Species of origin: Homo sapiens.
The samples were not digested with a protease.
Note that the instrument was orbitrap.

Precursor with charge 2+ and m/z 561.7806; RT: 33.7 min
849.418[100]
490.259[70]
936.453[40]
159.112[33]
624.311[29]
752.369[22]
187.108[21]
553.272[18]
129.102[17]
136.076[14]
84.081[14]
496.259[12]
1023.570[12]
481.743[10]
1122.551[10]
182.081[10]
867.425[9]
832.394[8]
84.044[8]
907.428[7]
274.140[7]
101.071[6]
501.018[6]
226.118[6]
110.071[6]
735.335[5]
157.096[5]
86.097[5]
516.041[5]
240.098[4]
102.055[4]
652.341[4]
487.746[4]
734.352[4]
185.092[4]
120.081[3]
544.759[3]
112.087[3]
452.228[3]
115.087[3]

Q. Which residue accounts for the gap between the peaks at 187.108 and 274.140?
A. The separation is 87.032, consistent with serine (S) at residue mass 87.032.

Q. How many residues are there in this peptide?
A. Residue count: 10.

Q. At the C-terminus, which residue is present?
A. Tyrosine, symbol Y.

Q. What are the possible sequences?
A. SVSPQANRTY
How sure: 99%

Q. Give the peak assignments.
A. 84.044 -> immonium Q-NH3, 101.071 -> immonium Q, 112.087 -> immonium R-NH3, 136.076 -> immonium Y, 157.096 -> SP-CO internal, 159.112 -> a2, 182.081 -> y1, 185.092 -> SP internal, 187.108 -> b2, 226.118 -> PQ internal, 274.140 -> b3, 553.272 -> y4, 624.311 -> y5, 734.352 -> y6-H2O, 735.335 -> y6-NH3, 752.369 -> y6, 832.394 -> y7-NH3, 849.418 -> y7, 936.453 -> y8, 1122.551 -> prec

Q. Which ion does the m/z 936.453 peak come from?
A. That peak, m/z 936.453, is y8: the last 8 residues (SPQANRTY), charge 1+.

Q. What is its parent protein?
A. 1-phosphatidylinositol 3-phosphate 5-kinase (PIKFYVE, Q9Y2I7), residues 327 to 336.

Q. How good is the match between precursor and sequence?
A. The deviation from the calculated m/z of 561.7805 is +0.1 ppm.

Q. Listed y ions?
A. y1, y4, y5, y6, y7 and y8.